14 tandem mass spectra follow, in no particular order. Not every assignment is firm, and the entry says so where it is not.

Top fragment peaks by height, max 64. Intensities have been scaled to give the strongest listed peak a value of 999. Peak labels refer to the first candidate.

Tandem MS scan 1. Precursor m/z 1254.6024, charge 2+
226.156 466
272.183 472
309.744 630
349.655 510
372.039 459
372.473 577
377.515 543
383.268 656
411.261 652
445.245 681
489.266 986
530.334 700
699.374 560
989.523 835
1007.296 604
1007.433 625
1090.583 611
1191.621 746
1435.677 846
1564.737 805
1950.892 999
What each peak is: 489.266 y4 | 989.523 y9 | 1090.583 y10 +T | 1191.621 y11 +T | 1435.677 y13 +ED | 1564.737 y14 +E | 1950.892 y17 +QEE | 445.245 b4 | 699.374 y6-17 | 411.261 int. PSLI
Possible peptides:
1) FPSLIQEEEEDTTTTANINEVK (90%)
Species: Saccharomyces cerevisiae
Measured neutral mass: 2507.190 Da

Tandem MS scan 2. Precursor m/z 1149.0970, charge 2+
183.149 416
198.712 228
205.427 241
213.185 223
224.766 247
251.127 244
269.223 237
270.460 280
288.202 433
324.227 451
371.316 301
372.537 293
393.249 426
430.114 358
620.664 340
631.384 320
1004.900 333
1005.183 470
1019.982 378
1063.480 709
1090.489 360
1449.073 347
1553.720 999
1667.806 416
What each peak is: 288.202 y2 +LR | 1063.480 y10 | 1553.720 y14 | 631.384 b6 | 324.227 int. IPI
Possible peptides:
1) [-17.0265]-QPVIPILFLTEGGSEQMADLR (60%)
2) something unlisted (40%)
Measured neutral mass: 2296.179 Da

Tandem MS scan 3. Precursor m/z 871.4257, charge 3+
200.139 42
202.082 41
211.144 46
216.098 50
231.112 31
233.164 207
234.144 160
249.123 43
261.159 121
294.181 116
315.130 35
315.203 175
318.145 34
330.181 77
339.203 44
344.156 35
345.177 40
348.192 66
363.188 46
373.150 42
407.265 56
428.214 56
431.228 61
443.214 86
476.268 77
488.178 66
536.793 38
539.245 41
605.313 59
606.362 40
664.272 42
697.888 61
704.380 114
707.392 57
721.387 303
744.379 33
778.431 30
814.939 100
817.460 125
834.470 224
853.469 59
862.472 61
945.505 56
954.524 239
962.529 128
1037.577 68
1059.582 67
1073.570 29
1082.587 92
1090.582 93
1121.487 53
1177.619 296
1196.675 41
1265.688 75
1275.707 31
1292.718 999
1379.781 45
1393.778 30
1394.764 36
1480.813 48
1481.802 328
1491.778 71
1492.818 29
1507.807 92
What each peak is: 294.181 y2 +FK | 407.265 y3 +I | 606.362 y5 +AQ | 721.387 y6 +D | 834.470 y7 +L | 962.529 y8 +Q | 1090.582 y9 +Q | 1177.619 y10 +S | 1491.778 y13 +SNL | 1121.487 b9 | 945.505 y8-17 | 1073.570 y9-17 | 536.793 y9-18(2+) | 373.150 b3-18 | 488.178 b4-18 | 249.123 a2 | 315.130 int. DAQ | 344.156 int. SQQ | 428.214 int. QLDA
Possible peptides:
1) EFNDWTTNLSNLSQQLDAQIFK (90%)
Species: Saccharomyces cerevisiae
Measured neutral mass: 2611.255 Da

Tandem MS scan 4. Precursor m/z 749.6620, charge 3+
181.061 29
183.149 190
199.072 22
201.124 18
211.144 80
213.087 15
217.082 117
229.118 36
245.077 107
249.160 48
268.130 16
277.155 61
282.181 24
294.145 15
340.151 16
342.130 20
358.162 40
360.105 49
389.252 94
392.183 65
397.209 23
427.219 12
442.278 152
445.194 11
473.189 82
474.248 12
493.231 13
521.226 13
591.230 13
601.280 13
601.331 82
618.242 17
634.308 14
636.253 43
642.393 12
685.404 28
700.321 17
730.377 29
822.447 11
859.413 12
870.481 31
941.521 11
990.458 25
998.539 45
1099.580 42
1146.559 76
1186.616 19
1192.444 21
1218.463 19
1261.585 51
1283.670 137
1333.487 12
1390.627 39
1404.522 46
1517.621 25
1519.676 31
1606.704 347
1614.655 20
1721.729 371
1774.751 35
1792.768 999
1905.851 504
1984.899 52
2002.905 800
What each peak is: 389.252 y3 +ITR | 601.331 y5 +PD | 730.377 y6 +E | 859.413 y7 +E | 990.458 y8 +M | 1146.559 y9 +R | 1261.585 y10 +D | 1390.627 y11 +E | 1519.676 y12 +E | 1606.704 y13 +S | 1721.729 y14 +D | 1792.768 y15 +A | 1905.851 y16 +L | 2002.905 y17 +P | 245.077 b2 +DE | 342.130 b3 +P | 1517.621 b13 | 1774.751 y15-18 | 1984.899 y17-18 | 217.082 a2 | 183.149 int. PL-28 | 201.124 int. DI-28 | 211.144 int. PL | 213.087 int. PD | 229.118 int. DI | 282.181 int. PLA | 397.209 int. PLAD | 427.219 int. PDIT
Possible peptides:
1) DEPLADSEEDRMEEPDITR (99%)
Species: Saccharomyces cerevisiae
Measured neutral mass: 2245.964 Da

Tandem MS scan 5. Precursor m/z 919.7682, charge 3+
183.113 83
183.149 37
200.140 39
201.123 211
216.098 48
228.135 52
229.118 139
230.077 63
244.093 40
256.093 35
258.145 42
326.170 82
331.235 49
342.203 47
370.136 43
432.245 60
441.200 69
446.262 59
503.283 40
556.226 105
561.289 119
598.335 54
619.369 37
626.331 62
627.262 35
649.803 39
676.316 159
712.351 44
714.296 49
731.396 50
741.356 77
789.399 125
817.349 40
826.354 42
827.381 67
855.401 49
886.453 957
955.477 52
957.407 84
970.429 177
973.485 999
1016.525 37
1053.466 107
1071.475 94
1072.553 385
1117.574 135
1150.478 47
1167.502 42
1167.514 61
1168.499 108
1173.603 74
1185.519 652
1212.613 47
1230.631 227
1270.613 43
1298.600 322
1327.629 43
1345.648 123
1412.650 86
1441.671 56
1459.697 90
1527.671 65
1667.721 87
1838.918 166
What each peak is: 331.235 y3 +ALK | 446.262 y4 +D | 561.289 y5 +D | 676.316 y6 +D | 789.399 y7 +L | 886.453 y8 +P | 973.485 y9 +S | 1072.553 y10 +V | 1173.603 y11 +T | 1230.631 y12 +G | 1345.648 y13 +D | 1459.697 y14 +N | 229.118 b2 +LD | 342.203 b3 +I | 626.331 b5 +FH | 741.356 b6 +D | 855.401 b7 +N | 970.429 b8 +D | 1071.475 b9 +T | 1185.519 b10 +N | 1298.600 b11 +L | 649.803 b11(2+) | 1412.650 b12 +N | 1527.671 b13 +D | 955.477 y9-18 | 1212.613 y12-18 | 1327.629 y13-18 | 1441.671 y14-18 | 1053.466 b9-18 | 1167.502 b10-18 | 1168.499 b10-17 | 1667.721 b15-18 | 201.123 a2 | 598.335 a5 | 1270.613 a11 | 200.140 int. NL-28 | 216.098 int. TN | 228.135 int. NL | 230.077 int. DN | 258.145 int. GTV | 326.170 int. PLD | 441.200 int. PLDD | 556.226 int. PLDDD | 627.262 int. PLDDDA
Possible peptides:
1) LDIFHDNDTNLNDGTVSPLDDDALK (99%)
Species: Saccharomyces cerevisiae
Measured neutral mass: 2756.283 Da

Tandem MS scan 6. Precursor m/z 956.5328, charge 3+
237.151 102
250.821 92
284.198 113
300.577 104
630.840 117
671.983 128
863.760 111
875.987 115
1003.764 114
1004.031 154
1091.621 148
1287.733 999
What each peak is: 1091.621 y21(2+) | 284.198 b3 +VAL
Possible peptides:
1) VALSDVTNIVATNSSNNSISKPKVAPIK (60%)
2) something unlisted (40%)
Measured neutral mass: 2866.577 Da

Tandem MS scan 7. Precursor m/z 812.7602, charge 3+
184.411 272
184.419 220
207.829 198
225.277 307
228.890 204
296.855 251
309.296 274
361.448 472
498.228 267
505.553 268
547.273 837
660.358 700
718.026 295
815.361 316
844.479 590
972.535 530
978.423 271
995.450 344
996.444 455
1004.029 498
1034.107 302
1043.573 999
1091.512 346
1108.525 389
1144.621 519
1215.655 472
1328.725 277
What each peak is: 547.273 y5 | 660.358 y6 +L | 844.479 y8 +AI | 972.535 y9 +Q | 1043.573 y10 +A | 1144.621 y11 +T | 1215.655 y12 +A | 1328.725 y13 +L | 995.450 b8 | 1108.525 b9 +L | 815.361 b7-17 | 978.423 b8-17 | 1091.512 b9-17
Possible peptides:
1) QNSPYELYLLATAQAILGDLDK (90%)
Species: Saccharomyces cerevisiae
Measured neutral mass: 2435.259 Da

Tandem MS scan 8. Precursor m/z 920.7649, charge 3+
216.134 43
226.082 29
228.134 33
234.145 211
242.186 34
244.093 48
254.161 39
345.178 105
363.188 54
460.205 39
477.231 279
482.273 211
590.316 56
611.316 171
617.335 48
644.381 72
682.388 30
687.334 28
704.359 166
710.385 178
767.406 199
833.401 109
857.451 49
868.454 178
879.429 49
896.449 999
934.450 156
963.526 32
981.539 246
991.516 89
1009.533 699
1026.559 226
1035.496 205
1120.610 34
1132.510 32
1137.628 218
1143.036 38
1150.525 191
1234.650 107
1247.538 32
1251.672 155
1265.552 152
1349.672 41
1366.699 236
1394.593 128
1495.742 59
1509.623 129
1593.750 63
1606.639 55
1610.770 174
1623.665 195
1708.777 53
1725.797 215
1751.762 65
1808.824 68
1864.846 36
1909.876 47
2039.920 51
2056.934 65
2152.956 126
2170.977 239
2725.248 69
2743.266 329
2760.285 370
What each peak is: 234.145 y2 +SK | 363.188 y3 +E | 477.231 y4 +N | 590.316 y5 +I | 704.359 y6 +N | 833.401 y7 +E | 934.450 y8 +T | 1035.496 y9 +T | 1150.525 y10 +D | 1265.552 y11 +D | 1394.593 y12 +E | 1509.623 y13 +D | 1623.665 y14 +N | 1751.762 y15 +K | 1864.846 y16 +L | 254.161 b2 +RP | 482.273 b4 +ID | 611.316 b5 +E | 710.385 b6 +V | 767.406 b7 +G | 896.449 b8 +E | 1009.533 b9 +L | 1137.628 b10 +K | 1251.672 b11 +N | 1366.699 b12 +D | 1495.742 b13 +E | 1610.770 b14 +D | 1725.797 b15 +D | 2056.934 b18 +TTE | 2170.977 b19 +N | 216.134 y2-18 | 345.178 y3-18 | 460.205 y4-17 | 687.334 y6-17 | 1132.510 y10-18 | 1247.538 y11-18 | 1606.639 y14-17 | 879.429 b8-17 | 991.516 b9-18 | 1120.610 b10-17 | 1234.650 b11-17 | 617.335 b11-18(2+) | 1349.672 b12-17 | 1593.750 b14-17 | 1708.777 b15-17 | 1808.824 b16-18 | 1909.876 b17-18 | 2039.920 b18-17 | 2152.956 b19-18 | 682.388 a6 | 868.454 a8 | 981.539 a9 | 2760.285 precursor | 226.082 int. EN-18 | 228.134 int. NI | 242.186 int. LK | 244.093 int. EN
Possible peptides:
1) RPIDEVGELKNDEDDTTENINESK (99%)
Species: Saccharomyces cerevisiae
Measured neutral mass: 2759.273 Da

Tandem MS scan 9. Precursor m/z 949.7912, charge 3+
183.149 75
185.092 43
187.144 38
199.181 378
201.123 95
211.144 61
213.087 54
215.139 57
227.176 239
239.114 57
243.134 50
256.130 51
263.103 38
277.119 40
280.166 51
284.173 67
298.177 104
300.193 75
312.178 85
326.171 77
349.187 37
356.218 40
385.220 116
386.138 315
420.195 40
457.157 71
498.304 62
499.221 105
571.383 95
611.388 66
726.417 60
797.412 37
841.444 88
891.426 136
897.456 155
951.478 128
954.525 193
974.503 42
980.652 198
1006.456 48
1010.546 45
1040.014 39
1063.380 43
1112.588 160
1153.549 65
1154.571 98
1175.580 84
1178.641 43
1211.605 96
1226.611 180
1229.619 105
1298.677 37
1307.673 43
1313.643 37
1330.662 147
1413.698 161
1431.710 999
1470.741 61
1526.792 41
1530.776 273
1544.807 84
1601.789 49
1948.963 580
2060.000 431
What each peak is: 312.178 y2 +HR | 897.456 y7 | 1010.546 y8 +I | 1226.611 y10 +DT | 386.138 b3 +[+42.0106]-MDP | 499.221 b4 +L
Possible peptides:
1) [+42.0106]-MDPLSSVQPASYVGFDTITNQIEHR (90%)
Species: Saccharomyces cerevisiae
Measured neutral mass: 2846.352 Da

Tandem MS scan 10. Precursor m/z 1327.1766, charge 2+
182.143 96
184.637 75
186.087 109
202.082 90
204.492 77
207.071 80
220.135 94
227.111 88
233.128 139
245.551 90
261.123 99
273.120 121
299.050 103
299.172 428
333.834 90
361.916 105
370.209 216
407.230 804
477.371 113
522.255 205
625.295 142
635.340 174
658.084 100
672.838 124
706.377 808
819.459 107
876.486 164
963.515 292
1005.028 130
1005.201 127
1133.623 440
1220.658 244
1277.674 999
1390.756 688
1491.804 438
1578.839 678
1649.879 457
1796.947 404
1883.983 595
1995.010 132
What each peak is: 407.230 y3 +PYK | 522.255 y4 +D | 635.340 y5 +L | 706.377 y6 +A | 819.459 y7 +I | 876.486 y8 +G | 963.515 y9 +S | 1133.623 y11 +GL | 1220.658 y12 +S | 1277.674 y13 +G | 1390.756 y14 +L | 1491.804 y15 +T | 1578.839 y16 +S | 1649.879 y17 +A | 1796.947 y18 +F | 1883.983 y19 +S | 186.087 b2 +NA | 299.172 b3 +L | 370.209 b4 +A | 1995.010 y20-17 | 625.295 b7-17 | 202.082 int. NS | 233.128 int. PY-28 | 261.123 int. PY | 273.120 int. ANS
Possible peptides:
1) NALANSAQSFASTLGSGLSGIALDPYK (99%)
Species: Saccharomyces cerevisiae
Measured neutral mass: 2652.339 Da

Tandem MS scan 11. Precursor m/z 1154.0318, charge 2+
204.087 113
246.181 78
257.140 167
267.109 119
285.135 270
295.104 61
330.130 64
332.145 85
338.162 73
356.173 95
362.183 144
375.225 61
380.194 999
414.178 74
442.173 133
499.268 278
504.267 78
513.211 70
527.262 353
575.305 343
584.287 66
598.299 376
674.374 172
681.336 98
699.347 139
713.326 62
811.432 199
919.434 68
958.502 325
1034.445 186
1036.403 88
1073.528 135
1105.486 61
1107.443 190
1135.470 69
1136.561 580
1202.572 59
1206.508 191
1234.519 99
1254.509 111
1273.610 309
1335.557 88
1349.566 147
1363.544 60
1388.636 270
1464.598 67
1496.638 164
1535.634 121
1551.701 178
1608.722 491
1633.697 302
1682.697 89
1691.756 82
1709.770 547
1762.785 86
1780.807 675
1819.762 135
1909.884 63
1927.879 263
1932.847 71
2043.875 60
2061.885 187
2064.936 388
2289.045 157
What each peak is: 246.181 y2 +VK | 375.225 y3 +E | 504.267 y4 +E | 575.305 y5 +A | 674.374 y6 +V | 811.432 y7 +H | 958.502 y8 +F | 1073.528 y9 +D | 1202.572 y10 +E | 1273.610 y11 +A | 1388.636 y12 +D | 1551.701 y13 +Y | 1608.722 y14 +G | 1709.770 y15 +T | 1780.807 y16 +A | 1927.879 y17 +F | 2064.936 y18 +H | 380.194 b3 +LEH | 527.262 b4 +F | 598.299 b5 +A | 699.347 b6 +T | 919.434 b8 +GY | 1349.566 b12 | 1496.638 b13 +F | 1633.697 b14 +H | 1932.847 b17 +VAE | 2061.885 b18 +E | 1691.756 y15-18 | 1762.785 y16-18 | 362.183 b3-18 | 681.336 b6-18 | 2043.875 b18-18 | 499.268 a4 | 257.140 int. HF-28 | 267.109 int. EH | 285.135 int. HF | 330.130 int. AEE | 356.173 int. HFA | 414.178 int. EHF
Possible peptides:
1) LEHFATGYDAEDFHVAEEVK (99%)
Species: Saccharomyces cerevisiae
Measured neutral mass: 2306.049 Da

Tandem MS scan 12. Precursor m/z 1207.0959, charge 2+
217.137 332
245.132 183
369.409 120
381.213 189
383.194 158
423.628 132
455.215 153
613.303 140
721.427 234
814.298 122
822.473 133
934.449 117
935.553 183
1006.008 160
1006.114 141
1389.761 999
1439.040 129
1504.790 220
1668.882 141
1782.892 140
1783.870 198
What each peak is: 381.213 y3 +FSK | 721.427 y6 +NIL | 822.473 y7 +T | 935.553 y8 +I | 1389.761 y12 | 1504.790 y13 +D | 1782.892 y15 +DY | 245.132 b2 +ML | 613.303 b6-18 | 217.137 a2 | 455.215 int. DPLE
Possible peptides:
1) MLEGTVDYDPLEDITNILFSK (90%)
Species: Saccharomyces cerevisiae
Measured neutral mass: 2412.177 Da

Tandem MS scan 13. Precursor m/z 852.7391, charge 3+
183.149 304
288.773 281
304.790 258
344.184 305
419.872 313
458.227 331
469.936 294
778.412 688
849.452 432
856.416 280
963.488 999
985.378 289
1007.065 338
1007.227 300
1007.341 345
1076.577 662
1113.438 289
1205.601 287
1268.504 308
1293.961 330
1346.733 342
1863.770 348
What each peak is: 778.412 y6 | 849.452 y7 +A | 963.488 y8 +N | 1076.577 y9 +L
Possible peptides:
1) ALTDDLM[+15.9949]NSNGQGFLNAIEDFVR (60%)
2) something unlisted (40%)
Measured neutral mass: 2555.195 Da

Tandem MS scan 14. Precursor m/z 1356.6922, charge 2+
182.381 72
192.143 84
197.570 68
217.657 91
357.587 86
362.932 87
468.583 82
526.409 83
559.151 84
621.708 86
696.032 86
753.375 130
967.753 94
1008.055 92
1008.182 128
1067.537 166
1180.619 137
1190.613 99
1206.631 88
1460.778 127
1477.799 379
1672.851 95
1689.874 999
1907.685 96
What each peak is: 753.375 y6 | 1067.537 y9 +NSL | 1180.619 y10 +L | 1477.799 y13 +PSL | 1689.874 y15 +PD | 1460.778 y13-17 | 1672.851 y15-17
Possible peptides:
1) ISLNYFDGLPDPSLLNSLYSNELK (60%)
2) something unlisted (40%)
Measured neutral mass: 2711.370 Da

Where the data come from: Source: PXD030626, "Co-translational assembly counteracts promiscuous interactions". This one is from Saccharomyces cerevisiae. Protease used: trypsin. Mass spectrometer: Orbitrap Fusion Lumos. Peaks come from MaxQuant's processed lists, in which most multiply charged fragments are given as 1+.